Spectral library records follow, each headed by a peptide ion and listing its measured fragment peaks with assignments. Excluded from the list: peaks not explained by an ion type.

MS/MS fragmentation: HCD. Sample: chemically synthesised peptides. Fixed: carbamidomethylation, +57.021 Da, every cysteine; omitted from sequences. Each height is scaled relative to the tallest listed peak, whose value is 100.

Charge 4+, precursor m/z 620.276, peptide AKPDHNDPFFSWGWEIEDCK
<pre>
120.081 (rel. 8) imm. F
129.102 (rel. 13) y1-H2O
147.113 (rel. 12) y1
159.092 (rel. 43) imm. W
307.141 (rel. 13) y2
332.651 (rel. 20) y5 2+
389.679 (rel. 10) b7 2+
397.173 (rel. 5) y6 2+
422.169 (rel. 17) y3
490.214 (rel. 18) y7 2+
511.737 (rel. 6) b9 2+
518.723 (rel. 7) y8 2+
551.213 (rel. 58) y4
562.587 (rel. 19) b14 3+
562.919 (rel. 22) b14 3+ iso1
585.270 (rel. 13) b10 2+
628.789 (rel. 31) b11 2+
664.297 (rel. 75) y5
712.826 (rel. 10) b12-H2O 2+
721.832 (rel. 22) b12 2+
722.325 (rel. 17) int PFFSWG
741.327 (rel. 14) b13-H2O 2+
750.339 (rel. 100) b13 2+
778.351 (rel. 6) b7
793.339 (rel. 57) y6
843.373 (rel. 41) b14 2+
907.901 (rel. 52) b15 2+
964.445 (rel. 6) b16 2+
979.419 (rel. 11) y7
1036.443 (rel. 9) y8
</pre>
Certainty: 99%

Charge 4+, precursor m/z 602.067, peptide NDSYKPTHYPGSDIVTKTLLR
<pre>
136.076 (rel. 10) imm. Y
175.119 (rel. 2) y1
201.123 (rel. 2) int VT
202.083 (rel. 3) a2
230.077 (rel. 9) b2
317.109 (rel. 2) b3
328.187 (rel. 2) int DIV
366.242 (rel. 2) y6 2+
415.777 (rel. 2) y7 2+
433.926 (rel. 10) y12 3+
462.162 (rel. 2) b4-H2O
463.211 (rel. 3) b8-H2O 2+
472.218 (rel. 25) b8 2+
472.318 (rel. 6) y8 2+
488.281 (rel. 5) y13 3+
502.334 (rel. 5) y4
544.800 (rel. 5) y19 4+
545.052 (rel. 4) y19 4+ iso1
545.232 (rel. 3) b9-NH3 2+
553.749 (rel. 37) b9 2+
569.298 (rel. 2) int PGSDIV
573.555 (rel. 4) y20 4+
573.810 (rel. 6) y20 4+ iso1
597.567 (rel. 10) prec-H2O 4+
597.816 (rel. 29) prec-NH3 4+
598.065 (rel. 33) prec-NH3 4+ iso1
600.000 (rel. 11) y16 3+
630.431 (rel. 2) y5
642.698 (rel. 3) y17 3+
643.033 (rel. 4) y17 3+ iso1
650.386 (rel. 100) y12 2+
674.301 (rel. 4) b12 2+
697.051 (rel. 5) y18 3+
726.064 (rel. 20) y19 3+
731.477 (rel. 6) y6
731.921 (rel. 10) y13 2+
764.409 (rel. 5) y20 3+
764.741 (rel. 9) y20 3+ iso1
788.358 (rel. 7) b14 2+
830.545 (rel. 2) y7
837.890 (rel. 3) b15 2+
899.496 (rel. 2) y16 2+
943.427 (rel. 6) b8
1106.487 (rel. 3) b9
</pre>
Certainty: 99%

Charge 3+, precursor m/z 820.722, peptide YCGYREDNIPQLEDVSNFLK
<pre>
136.076 (rel. 4) imm. Y
147.113 (rel. 2) y1
198.124 (rel. 1) int PQ-CO
226.119 (rel. 11) int PQ
260.198 (rel. 1) y2
324.101 (rel. 4) b2
339.203 (rel. 5) int IPQ
468.247 (rel. 3) int PQLE
521.189 (rel. 2) b8-NH3 2+
521.307 (rel. 2) y4
529.704 (rel. 13) b8 2+
577.733 (rel. 2) b9-NH3 2+
578.232 (rel. 3) b9-NH3 2+ iso1
583.272 (rel. 3) int PQLED
586.246 (rel. 11) b9 2+
608.340 (rel. 6) y5
634.772 (rel. 4) b10 2+
636.335 (rel. 2) y11-H2O 2+
636.829 (rel. 7) y11-NH3 2+
645.341 (rel. 100) y11 2+
690.288 (rel. 2) b11-NH3 2+
698.802 (rel. 10) b11 2+
701.885 (rel. 2) y12 2+
707.411 (rel. 4) y6
755.343 (rel. 5) b12 2+
814.720 (rel. 2) prec-H2O 3+
822.436 (rel. 10) y7
877.378 (rel. 2) b14 2+
926.910 (rel. 1) b15 2+
944.358 (rel. 2) b7
951.479 (rel. 17) y8
1058.400 (rel. 16) b8
1060.526 (rel. 1) y18-NH3 2+
1064.562 (rel. 16) y9
1069.031 (rel. 7) y18 2+
1143.484 (rel. 6) a9
1154.456 (rel. 2) b9-NH3
1171.484 (rel. 56) b9
1175.600 (rel. 2) y10-NH3
1192.623 (rel. 5) y10
1272.645 (rel. 2) y11-NH3
1289.674 (rel. 31) y11
1396.593 (rel. 1) b11
</pre>
Certainty: 99%

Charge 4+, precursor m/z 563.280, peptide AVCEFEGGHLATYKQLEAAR
<pre>
133.043 (rel. 5) imm. C(cam)
143.118 (rel. 37) a2
171.113 (rel. 15) b2
249.123 (rel. 1) int EF-CO
262.086 (rel. 3) int CE-CO
277.119 (rel. 1) int EF
290.081 (rel. 10) int CE
317.193 (rel. 1) y3
331.143 (rel. 5) b3
335.187 (rel. 2) y6-H2O 2+
344.193 (rel. 1) y6 2+
437.149 (rel. 3) int CEF
446.236 (rel. 3) y4
460.186 (rel. 1) b4
505.607 (rel. 4) y14 3+
520.754 (rel. 36) y18 4+
521.004 (rel. 38) y18 4+ iso1
540.297 (rel. 1) y9 2+
545.520 (rel. 7) y19 4+
545.771 (rel. 8) y19 4+ iso1
548.623 (rel. 3) y15 3+
559.027 (rel. 2) prec-NH3 4+
559.278 (rel. 2) prec-NH3 4+ iso1
559.320 (rel. 3) y5
566.191 (rel. 2) int CEFE
575.815 (rel. 4) y10 2+
597.644 (rel. 13) y16 3+
632.357 (rel. 3) y11 2+
640.658 (rel. 13) y17 3+
687.380 (rel. 4) y6
694.002 (rel. 100) y18 3+
727.027 (rel. 1) y19 3+
727.357 (rel. 2) y19 3+ iso1
729.399 (rel. 1) y13 2+
757.908 (rel. 10) y14 2+
822.429 (rel. 8) y15 2+
895.963 (rel. 15) y16 2+
</pre>
Certainty: 99%

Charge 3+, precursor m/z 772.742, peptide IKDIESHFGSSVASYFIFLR
<pre>
120.080 (rel. 29) imm. F
136.076 (rel. 24) imm. Y
242.186 (rel. 22) b2
412.220 (rel. 19) b7 2+
435.272 (rel. 14) y3
485.752 (rel. 13) b8 2+
514.262 (rel. 14) b9 2+
548.356 (rel. 29) y4
557.780 (rel. 21) b10 2+
592.290 (rel. 14) b11-H2O 2+
601.295 (rel. 21) b11 2+
636.830 (rel. 26) y11-NH3 2+
641.826 (rel. 40) b12-H2O 2+
650.834 (rel. 51) b12 2+
686.348 (rel. 75) b13 2+
695.424 (rel. 57) y5
729.867 (rel. 41) b14 2+
747.401 (rel. 14) y13 2+
767.071 (rel. 60) prec-NH3 3+
802.390 (rel. 22) b15-H2O 2+
811.395 (rel. 27) b15 2+
811.898 (rel. 32) b15 2+ iso1
823.431 (rel. 21) b7
858.488 (rel. 18) y6
923.960 (rel. 17) y16 2+
945.523 (rel. 51) y7
980.501 (rel. 15) y17 2+
1016.557 (rel. 100) y8
1029.498 (rel. 19) y18-NH3 2+
1038.016 (rel. 100) y18 2+
1102.058 (rel. 13) y19 2+
1115.626 (rel. 16) y9
1346.713 (rel. 14) y12
1347.709 (rel. 16) y12 iso1
</pre>
Certainty: 99%